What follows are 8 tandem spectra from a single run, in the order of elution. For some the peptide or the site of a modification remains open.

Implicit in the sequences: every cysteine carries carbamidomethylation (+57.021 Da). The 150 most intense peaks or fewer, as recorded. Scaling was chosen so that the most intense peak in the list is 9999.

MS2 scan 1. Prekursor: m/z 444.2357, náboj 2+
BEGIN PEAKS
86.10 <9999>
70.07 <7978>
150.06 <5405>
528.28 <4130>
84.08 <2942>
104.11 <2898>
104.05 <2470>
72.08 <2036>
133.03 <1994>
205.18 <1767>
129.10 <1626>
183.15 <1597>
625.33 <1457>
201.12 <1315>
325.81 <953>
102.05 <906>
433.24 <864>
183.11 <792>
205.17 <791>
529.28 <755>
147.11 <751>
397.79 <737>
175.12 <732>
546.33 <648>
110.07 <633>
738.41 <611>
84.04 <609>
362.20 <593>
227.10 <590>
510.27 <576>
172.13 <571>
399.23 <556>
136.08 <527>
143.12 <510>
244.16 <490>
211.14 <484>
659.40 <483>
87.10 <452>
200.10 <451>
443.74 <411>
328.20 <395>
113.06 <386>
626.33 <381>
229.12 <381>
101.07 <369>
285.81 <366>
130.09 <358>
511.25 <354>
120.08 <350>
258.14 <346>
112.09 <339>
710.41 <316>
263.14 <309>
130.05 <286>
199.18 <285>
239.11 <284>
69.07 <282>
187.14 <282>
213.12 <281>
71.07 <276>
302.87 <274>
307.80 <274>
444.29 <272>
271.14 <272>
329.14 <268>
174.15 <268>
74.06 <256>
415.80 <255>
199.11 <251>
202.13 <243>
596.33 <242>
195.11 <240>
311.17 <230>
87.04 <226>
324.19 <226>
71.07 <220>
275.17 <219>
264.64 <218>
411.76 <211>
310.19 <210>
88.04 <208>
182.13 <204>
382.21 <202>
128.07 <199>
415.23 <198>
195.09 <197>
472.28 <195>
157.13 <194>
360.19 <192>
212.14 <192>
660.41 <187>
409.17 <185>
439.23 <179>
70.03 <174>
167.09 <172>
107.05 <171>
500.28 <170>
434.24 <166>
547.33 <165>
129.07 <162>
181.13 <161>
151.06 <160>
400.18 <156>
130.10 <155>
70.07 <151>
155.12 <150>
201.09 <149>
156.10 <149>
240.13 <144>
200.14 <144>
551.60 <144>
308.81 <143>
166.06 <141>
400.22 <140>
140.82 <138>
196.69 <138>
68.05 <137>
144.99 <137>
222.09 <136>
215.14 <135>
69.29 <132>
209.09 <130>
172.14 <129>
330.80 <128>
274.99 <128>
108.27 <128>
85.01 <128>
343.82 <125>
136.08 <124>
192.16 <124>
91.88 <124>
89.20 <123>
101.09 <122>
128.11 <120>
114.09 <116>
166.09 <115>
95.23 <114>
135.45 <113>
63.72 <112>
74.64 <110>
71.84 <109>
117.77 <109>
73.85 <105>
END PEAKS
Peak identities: 70.07 is Imm-P; 71.07 is Imm-P isotope; 84.04 is Imm-Q-NH3; 84.08 is Imm-K-NH3; 86.10 is Imm-L/I; 87.10 is Imm-L/I isotope; 101.07 is Imm-Q; 104.05 is Imm-M; 150.06 is y1; 151.06 is y1 isotope; 172.14 is a2; 182.13 is b2-H2O; 183.11 is b2-NH3; 183.15 is int PI-CO; 199.11 is int Q(+0.98)P-CO; 200.10 is int AQ; 200.14 is b2; 201.09 is int AQ(+0.98); 211.14 is int PI; 227.10 is int Q(+0.98)P; 263.14 is y2; 264.64 is b5^2+; 271.14 is int AQA; 310.19 is b3-H2O; 311.17 is b3-NH3; 328.20 is b3; 329.14 is int QAQ(+0.98); 360.19 is y3; 382.21 is b4-NH3; 399.23 is b4; 400.18 is int AQAQ(+0.98); 500.28 is a5; 510.27 is b5-H2O; 511.25 is b5-NH3; 528.28 is b5; 529.28 is b5 isotope; 625.33 is b6; 626.33 is b6 isotope; 710.41 is a7; 738.41 is b7
Candidates, best first:
1) KAQAQ(+0.98)PIM	99%
PTMs: deamidation on Q5 | Matched intensity: 55% | Protein: ATP synthase peripheral stalk subunit b, mitochondrial (Atp5pb, Q9CQQ7) | Location: 249-256 | Observed mass: 886.457 Da | Order not shown by the fragments: K1-A2

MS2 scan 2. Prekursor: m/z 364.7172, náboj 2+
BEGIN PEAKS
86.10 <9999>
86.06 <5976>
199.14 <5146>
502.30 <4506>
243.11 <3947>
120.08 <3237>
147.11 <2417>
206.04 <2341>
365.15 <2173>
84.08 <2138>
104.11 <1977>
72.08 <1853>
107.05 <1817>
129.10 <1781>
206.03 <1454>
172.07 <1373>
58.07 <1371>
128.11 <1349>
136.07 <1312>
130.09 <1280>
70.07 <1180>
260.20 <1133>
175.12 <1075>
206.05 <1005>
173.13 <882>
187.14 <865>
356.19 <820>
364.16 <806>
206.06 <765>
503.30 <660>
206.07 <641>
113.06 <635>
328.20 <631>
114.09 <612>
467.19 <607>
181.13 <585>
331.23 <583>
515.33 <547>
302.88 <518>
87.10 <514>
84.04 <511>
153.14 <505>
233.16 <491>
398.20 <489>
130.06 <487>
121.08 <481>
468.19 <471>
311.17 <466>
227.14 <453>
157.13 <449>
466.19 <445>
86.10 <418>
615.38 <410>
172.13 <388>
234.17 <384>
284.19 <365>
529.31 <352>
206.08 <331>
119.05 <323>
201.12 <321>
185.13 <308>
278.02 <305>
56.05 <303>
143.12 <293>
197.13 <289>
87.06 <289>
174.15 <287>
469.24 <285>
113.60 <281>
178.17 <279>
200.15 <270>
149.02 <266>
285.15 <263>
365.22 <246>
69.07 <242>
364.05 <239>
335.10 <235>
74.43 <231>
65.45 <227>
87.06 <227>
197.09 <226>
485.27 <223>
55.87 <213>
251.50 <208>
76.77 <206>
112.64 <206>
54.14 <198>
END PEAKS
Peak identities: 84.08 is Imm-K-NH3; 86.06 is a1; 86.10 is Imm-L/I; 87.06 is Imm-N; 129.10 is y1-H2O; 130.09 is y1-NH3; 147.11 is y1; 157.13 is int AL-CO; 172.07 is int GN; 185.13 is int AL; 199.14 is a2; 200.15 is a2 isotope; 227.14 is b2; 243.11 is int GNA; 260.20 is y2; 285.15 is int IGN; 331.23 is y3; 356.19 is int IGNA; 398.20 is b4; 469.24 is b5; 485.27 is y5-NH3; 502.30 is y5; 503.30 is y5 isotope; 615.38 is y6
Candidates, best first:
1) (+42.01)-AIGNALK	85%
2) another sequence or form	15%
PTMs: acetylation on the N-terminus | Matched intensity: 51% | Protein: ATP synthase peripheral stalk subunit d, mitochondrial (Atp5pd, Q9DCX2) | Location: 26-32 | Observed mass: 727.420 Da | Order not shown by the fragments: G3-N4

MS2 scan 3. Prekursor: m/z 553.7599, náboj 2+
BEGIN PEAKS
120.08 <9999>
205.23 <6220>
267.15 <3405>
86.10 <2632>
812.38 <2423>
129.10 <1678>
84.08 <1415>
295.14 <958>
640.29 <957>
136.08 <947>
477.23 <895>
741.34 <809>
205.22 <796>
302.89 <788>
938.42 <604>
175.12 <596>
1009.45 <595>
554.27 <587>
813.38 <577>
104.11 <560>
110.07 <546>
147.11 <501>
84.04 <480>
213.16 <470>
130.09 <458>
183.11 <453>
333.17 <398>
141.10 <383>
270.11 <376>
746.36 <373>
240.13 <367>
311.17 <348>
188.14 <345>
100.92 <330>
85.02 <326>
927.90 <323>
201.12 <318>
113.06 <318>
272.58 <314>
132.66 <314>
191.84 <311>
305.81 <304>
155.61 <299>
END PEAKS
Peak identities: 84.08 is Imm-K-NH3; 120.08 is Imm-F; 129.10 is y1-H2O; 130.09 is y1-NH3; 136.08 is Imm-Y; 147.11 is y1; 267.15 is a2; 295.14 is b2; 333.17 is y3; 477.23 is y5; 640.29 is y6; 741.34 is y7; 812.38 is y8; 813.38 is y8 isotope
Candidates, best first:
1) FFATYGSGQ(+0.98)K	98%
PTMs: deamidation on Q9 | Matched intensity: 55% | Protein: Small ribosomal subunit protein mS23 (Mrps23, Q8VE22) | Location: 74-83 | Observed mass: 1105.505 Da | Order not shown by the fragments: G6-S7, G8-Q9

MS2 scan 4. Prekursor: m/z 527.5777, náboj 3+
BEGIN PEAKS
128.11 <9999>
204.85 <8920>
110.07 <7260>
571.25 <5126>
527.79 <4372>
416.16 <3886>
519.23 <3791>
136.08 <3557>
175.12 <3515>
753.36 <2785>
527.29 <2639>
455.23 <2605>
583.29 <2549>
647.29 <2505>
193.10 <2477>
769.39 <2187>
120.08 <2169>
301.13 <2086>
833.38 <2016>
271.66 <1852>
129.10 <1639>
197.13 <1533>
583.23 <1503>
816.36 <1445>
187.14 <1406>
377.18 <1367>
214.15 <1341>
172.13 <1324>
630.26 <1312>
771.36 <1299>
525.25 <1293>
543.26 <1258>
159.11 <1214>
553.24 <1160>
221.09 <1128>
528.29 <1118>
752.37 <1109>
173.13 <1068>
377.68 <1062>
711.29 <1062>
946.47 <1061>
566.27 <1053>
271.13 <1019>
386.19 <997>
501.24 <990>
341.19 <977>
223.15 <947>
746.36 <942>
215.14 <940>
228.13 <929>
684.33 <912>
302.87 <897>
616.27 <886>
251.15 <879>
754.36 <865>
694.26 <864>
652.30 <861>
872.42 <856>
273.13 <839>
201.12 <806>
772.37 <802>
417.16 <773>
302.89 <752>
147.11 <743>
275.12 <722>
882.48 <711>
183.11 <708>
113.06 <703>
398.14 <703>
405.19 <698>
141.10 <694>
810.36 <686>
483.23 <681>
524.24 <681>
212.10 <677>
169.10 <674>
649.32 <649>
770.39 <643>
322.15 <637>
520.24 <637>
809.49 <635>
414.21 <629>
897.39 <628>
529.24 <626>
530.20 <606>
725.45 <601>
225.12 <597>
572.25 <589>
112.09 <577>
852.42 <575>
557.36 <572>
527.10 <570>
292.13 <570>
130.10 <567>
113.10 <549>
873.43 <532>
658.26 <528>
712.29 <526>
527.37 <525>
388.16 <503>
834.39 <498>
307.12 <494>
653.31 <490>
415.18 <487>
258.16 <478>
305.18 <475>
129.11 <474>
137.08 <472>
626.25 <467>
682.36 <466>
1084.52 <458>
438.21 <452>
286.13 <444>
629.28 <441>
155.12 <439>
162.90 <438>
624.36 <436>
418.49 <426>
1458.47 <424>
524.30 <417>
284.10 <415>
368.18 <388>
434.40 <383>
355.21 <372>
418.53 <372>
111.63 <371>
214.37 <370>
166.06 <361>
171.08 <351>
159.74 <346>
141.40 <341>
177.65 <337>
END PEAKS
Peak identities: no assignments
Candidates, best first: no confident match
Observed mass: 1579.711 Da

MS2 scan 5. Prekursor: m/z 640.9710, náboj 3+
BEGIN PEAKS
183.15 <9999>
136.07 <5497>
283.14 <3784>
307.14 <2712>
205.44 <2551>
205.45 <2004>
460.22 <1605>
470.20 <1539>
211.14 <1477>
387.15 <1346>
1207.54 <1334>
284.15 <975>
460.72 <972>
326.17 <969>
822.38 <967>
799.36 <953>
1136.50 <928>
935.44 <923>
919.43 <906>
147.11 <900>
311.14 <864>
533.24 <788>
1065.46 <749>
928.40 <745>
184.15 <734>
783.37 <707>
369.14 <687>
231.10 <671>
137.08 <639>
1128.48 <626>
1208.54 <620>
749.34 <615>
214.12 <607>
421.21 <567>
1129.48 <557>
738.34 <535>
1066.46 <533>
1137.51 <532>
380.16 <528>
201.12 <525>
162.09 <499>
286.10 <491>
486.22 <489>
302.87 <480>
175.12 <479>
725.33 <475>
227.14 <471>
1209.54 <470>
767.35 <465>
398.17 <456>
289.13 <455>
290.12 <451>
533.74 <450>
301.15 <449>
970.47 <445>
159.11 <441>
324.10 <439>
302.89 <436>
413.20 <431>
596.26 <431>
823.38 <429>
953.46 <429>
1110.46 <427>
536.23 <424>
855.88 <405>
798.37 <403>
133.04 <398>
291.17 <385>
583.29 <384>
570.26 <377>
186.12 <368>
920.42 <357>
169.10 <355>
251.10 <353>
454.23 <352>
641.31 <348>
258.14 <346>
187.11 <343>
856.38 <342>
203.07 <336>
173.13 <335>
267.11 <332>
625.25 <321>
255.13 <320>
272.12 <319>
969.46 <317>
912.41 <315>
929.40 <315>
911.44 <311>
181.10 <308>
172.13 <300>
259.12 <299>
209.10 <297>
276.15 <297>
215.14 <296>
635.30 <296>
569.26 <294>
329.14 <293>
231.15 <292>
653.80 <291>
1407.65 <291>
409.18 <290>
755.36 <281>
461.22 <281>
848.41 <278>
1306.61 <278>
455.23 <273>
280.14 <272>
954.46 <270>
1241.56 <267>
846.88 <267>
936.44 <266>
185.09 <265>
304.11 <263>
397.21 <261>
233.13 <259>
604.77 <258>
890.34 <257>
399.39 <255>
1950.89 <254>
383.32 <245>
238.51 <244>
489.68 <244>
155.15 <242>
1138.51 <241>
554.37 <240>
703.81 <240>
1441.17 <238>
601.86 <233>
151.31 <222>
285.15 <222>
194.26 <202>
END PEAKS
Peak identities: 133.04 is Imm-C(cam); 136.07 is Imm-Y; 137.08 is Imm-Y isotope; 147.11 is y1; 173.13 is int TV-CO; 183.15 is a2; 184.15 is a2 isotope; 201.12 is int TV; 203.07 is int DS; 209.10 is int AH; 211.14 is b2; 267.11 is int HE; 280.14 is int AAH; 286.10 is int DST-H2O; 289.13 is y2-H2O; 290.12 is y2-NH3; 304.11 is int DST; 307.14 is y2; 324.10 is int YC; 326.17 is b3; 409.18 is int AAHE; 413.20 is b4; 470.20 is y3; 533.24 is y8^2+; 533.74 is y8^2+ isotope; 583.29 is y4; 653.80 is y11^2+; 798.37 is y14^2+; 799.36 is y6; 846.88 is y15-H2O^2+; 855.88 is y15^2+; 856.38 is y15^2+ isotope; 928.40 is y7; 929.40 is y7 isotope; 1065.46 is y8; 1066.46 is y8 isotope; 1136.50 is y9; 1137.51 is y9 isotope; 1138.51 is y9 2nd isotope; 1207.54 is y10; 1208.54 is y10 isotope; 1209.54 is y10 2nd isotope; 1306.61 is y11; 1407.65 is y12
Candidates, best first:
1) (+26.02)-ALDSTTVAAHESEIYCK	85%
2) another sequence or form	15%
PTMs: an acetaldehyde adduct on the N-terminus | Matched intensity: 48% | Protein: Cysteine and glycine-rich protein 3 (Csrp3, P50462) | Location: 43-59 | Observed mass: 1919.891 Da | Order not shown by the fragments: A1-L2, S12-E13

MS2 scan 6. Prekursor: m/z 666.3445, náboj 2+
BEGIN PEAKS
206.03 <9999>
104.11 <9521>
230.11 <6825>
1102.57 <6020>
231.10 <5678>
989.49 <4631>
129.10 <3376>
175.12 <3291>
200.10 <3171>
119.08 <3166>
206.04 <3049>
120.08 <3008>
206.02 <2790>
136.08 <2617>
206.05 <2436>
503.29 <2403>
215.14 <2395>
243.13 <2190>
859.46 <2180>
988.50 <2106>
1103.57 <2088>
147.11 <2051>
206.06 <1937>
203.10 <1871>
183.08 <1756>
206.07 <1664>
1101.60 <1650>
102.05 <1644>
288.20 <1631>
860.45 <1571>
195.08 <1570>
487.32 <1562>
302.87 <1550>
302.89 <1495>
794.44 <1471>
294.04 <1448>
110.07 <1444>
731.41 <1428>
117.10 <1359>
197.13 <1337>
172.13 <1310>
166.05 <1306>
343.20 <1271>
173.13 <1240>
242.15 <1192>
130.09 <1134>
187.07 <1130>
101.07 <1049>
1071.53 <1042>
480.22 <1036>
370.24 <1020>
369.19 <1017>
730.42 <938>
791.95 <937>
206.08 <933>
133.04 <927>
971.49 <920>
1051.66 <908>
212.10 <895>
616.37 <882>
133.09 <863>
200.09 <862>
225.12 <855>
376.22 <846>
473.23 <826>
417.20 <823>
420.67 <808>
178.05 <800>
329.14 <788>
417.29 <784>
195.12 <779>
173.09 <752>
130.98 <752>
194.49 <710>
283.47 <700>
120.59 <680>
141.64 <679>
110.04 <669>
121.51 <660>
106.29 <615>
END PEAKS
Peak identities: 101.07 is Imm-Q; 102.05 is Imm-E; 175.12 is y1; 212.10 is b2-H2O; 230.11 is b2; 288.20 is y2; 343.20 is b3; 503.29 is y4; 616.37 is y5; 731.41 is y6; 860.45 is y7; 971.49 is y8-H2O; 989.49 is y8; 1102.57 is y9; 1103.57 is y9 isotope
Candidates, best first:
1) TQLEEN(+0.98)ISQLR	95%
PTMs: deamidation on N6 | Matched intensity: 24% | Protein: MICOS complex subunit Mic26 (Apoo, Q9DCZ4) | Location: 58-68 | Observed mass: 1330.674 Da | Order not shown by the fragments: T1-Q2, S8-Q9

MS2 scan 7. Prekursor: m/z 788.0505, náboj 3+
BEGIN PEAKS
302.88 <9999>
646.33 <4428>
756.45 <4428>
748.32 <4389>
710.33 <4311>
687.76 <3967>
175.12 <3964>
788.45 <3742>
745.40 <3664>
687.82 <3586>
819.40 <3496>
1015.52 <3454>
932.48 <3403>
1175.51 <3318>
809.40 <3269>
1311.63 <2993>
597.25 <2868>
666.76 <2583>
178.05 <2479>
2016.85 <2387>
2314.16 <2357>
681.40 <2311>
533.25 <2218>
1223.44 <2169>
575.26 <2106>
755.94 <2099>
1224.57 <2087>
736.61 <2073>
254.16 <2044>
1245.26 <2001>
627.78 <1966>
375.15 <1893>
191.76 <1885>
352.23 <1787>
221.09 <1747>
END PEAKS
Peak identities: 175.12 is y1; 575.26 is y9-NH3^2+; 597.25 is y4; 710.33 is y5; 809.40 is y6; 819.40 is b7; 932.48 is b8; 1015.52 is b9-H2O; 1311.63 is b11
Candidates, best first:
1) IPIHNEDITYDELVLM(+31.99)MQR	25%
2) IPIHNEDITYDELVLMM(+31.99)QR	15%
3) another sequence or form	60%
Positional isomers that this scan does not fully resolve.
Observed mass: 2361.130 Da

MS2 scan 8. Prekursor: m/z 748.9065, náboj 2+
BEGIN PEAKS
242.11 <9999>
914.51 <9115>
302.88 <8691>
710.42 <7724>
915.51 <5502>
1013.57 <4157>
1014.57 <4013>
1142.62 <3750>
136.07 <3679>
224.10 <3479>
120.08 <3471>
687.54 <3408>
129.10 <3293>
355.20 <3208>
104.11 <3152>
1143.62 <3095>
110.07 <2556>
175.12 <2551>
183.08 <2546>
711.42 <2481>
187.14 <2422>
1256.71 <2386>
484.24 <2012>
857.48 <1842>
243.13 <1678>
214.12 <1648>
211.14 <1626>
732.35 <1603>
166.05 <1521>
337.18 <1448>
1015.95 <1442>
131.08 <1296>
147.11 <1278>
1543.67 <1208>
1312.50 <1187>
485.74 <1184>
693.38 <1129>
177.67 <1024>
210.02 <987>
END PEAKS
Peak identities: 120.08 is Imm-F; 175.12 is y1; 214.12 is a2; 224.10 is b2-H2O; 242.11 is b2; 243.13 is int LE; 337.18 is b3-H2O; 355.20 is b3; 484.24 is b4; 693.38 is y6-NH3; 710.42 is y6; 711.42 is y6 isotope; 857.48 is y7; 914.51 is y8; 915.51 is y8 isotope; 1013.57 is y9; 1014.57 is y9 isotope; 1142.62 is y10; 1143.62 is y10 isotope
Candidates, best first:
1) (+42.01)-AQLEVGFPPVLER	80%
2) another sequence or form	20%
Observed mass: 1495.798 Da

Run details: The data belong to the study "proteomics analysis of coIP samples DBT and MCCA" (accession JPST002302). In terms of species, the sample is from Mus musculus. Protease for the digest: trypsin. Spectra from Q Exactive, fragmentation method HCD.